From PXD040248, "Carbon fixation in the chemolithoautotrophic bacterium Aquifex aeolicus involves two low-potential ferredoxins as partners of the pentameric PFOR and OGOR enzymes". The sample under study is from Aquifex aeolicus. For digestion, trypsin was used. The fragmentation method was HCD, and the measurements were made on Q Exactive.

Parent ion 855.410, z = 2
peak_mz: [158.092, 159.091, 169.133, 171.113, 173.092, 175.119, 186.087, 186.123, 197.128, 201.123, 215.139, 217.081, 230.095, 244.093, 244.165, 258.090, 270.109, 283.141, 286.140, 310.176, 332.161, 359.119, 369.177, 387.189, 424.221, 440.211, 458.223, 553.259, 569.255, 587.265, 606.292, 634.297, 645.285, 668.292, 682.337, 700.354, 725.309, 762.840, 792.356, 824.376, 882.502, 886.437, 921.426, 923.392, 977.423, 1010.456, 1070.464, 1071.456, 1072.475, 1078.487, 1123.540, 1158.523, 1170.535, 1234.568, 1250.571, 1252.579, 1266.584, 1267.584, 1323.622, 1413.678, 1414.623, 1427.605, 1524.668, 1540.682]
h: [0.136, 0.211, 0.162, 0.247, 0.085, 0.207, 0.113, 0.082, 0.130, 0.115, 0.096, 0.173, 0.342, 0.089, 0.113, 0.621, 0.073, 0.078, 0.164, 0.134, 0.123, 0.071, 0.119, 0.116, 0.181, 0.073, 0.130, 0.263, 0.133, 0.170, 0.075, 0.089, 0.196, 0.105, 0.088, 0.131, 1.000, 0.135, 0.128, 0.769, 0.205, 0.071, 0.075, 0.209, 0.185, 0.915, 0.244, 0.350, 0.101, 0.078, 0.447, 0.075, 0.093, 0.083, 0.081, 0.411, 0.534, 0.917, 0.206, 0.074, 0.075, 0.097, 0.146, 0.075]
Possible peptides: {"GLDTAELWVGDENYK": 0.90}
Modifications: none; Molecular formula: C76H112N18O27; Theoretical neutral mass: 1708.7944 Da; Matched intensity: 50%; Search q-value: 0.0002; Source protein: N-acetyltransferase domain-containing protein (aq_1482, O67458); Precursor neutral mass: 1708.805 Da; Order not fixed by the main ion series: G1-L2, Y14-K15
Matched peaks:
| m/z | ion |
|---|---|
| 725.31 | y(6) |
| 1010.46 | y(8) |
| 824.38 | y(7) |
| 1123.54 | y(9) |
| 1252.58 | y(10) |
| 553.26 | y(4) |
| 171.11 | b(2) |
| 159.09 | W immonium |
| 1323.62 | y(11) |
| 424.22 | y(3) |
| 217.08 | DT internal |
| 587.27 | b(6) |
| 286.14 | b(3) |
| 310.18 | y(2) |
| 569.26 | b(6)-H2O |
| 700.35 | b(7) |
| 458.22 | b(5) |
| 369.18 | b(4)-H2O |
| 387.19 | b(4) |
| 668.29 | y(5) |
| 244.09 | EN internal |
| 682.34 | b(7)-H2O |
| 173.09 | TA internal |
| 1234.57 | y(10)-H2O |
| 440.21 | b(5)-H2O |
| 359.12 | DEN internal |
| 886.44 | b(8) |